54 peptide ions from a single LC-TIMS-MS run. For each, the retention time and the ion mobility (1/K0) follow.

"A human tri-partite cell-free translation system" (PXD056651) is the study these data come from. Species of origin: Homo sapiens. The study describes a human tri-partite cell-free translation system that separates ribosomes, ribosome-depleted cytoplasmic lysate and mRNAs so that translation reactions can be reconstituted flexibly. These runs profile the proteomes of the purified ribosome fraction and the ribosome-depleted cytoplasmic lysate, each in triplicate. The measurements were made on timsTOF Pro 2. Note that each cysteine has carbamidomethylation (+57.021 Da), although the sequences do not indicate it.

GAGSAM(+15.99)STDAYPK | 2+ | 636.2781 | 16.6 min | 0.920
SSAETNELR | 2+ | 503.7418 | 13.7 min | 0.821
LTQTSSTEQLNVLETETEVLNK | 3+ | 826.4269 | 84.7 min | 1.011
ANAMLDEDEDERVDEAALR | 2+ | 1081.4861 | 53.9 min | 1.224
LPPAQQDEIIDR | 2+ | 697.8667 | 46.0 min | 0.984
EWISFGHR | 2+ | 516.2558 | 50.7 min | 0.839
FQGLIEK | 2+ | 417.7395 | 39.9 min | 0.787
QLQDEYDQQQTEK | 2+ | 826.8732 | 22.8 min | 1.023
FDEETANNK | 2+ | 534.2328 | 12.3 min | 0.828
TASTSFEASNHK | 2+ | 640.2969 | 11.7 min | 0.953
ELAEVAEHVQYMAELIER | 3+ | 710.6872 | 101.8 min | 0.957
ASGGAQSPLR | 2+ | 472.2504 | 15.9 min | 0.784
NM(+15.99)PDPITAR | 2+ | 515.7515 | 25.1 min | 0.818
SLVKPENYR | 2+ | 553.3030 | 21.2 min | 0.910
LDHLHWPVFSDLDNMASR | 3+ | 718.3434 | 88.0 min | 0.905
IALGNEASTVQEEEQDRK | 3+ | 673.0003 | 40.7 min | 0.893
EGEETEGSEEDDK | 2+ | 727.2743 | 9.1 min | 0.930
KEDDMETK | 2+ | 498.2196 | 8.4 min | 0.790
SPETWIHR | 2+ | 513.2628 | 30.8 min | 0.820
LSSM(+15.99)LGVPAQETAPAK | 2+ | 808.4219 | 48.6 min | 1.033
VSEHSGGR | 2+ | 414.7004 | 0.3 min | 0.756
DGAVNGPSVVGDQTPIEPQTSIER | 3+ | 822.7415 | 69.8 min | 0.937
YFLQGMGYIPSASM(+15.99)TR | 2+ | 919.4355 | 82.3 min | 1.099
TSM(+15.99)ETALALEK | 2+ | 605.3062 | 38.8 min | 0.910
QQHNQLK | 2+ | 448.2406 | 2.5 min | 0.768
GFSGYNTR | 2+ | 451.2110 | 20.5 min | 0.780
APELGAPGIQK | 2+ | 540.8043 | 42.1 min | 0.861
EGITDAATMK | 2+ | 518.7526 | 33.5 min | 0.834
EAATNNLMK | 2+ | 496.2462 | 21.8 min | 0.817
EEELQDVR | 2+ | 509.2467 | 24.4 min | 0.829
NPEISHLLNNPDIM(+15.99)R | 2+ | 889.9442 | 61.0 min | 1.109
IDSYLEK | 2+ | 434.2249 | 28.6 min | 0.774
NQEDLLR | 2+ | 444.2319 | 28.4 min | 0.786
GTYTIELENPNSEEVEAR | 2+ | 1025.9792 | 63.2 min | 1.138
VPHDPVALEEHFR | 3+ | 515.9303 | 48.2 min | 0.814
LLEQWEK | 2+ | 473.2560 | 45.6 min | 0.800
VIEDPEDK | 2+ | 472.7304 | 17.9 min | 0.792
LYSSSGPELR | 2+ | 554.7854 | 34.1 min | 0.865
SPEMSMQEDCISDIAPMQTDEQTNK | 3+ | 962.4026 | 73.1 min | 1.015
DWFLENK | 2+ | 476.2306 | 66.8 min | 0.808
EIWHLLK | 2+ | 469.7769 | 60.6 min | 0.816
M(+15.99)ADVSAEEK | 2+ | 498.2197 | 10.6 min | 0.817
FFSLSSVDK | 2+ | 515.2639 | 64.8 min | 0.829
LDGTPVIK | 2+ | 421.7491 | 36.5 min | 0.763
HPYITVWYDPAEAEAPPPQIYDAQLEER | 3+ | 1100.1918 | 93.7 min | 1.081
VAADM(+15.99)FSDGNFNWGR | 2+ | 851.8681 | 70.6 min | 1.034
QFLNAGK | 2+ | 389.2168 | 25.2 min | 0.747
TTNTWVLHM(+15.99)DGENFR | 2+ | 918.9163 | 53.6 min | 1.082
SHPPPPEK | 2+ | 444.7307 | 8.8 min | 0.735
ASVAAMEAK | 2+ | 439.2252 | 19.6 min | 0.759
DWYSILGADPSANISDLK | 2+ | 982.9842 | 104.1 min | 1.195
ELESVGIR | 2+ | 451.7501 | 37.9 min | 0.788
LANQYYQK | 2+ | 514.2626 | 19.7 min | 0.847
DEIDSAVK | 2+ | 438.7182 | 23.3 min | 0.765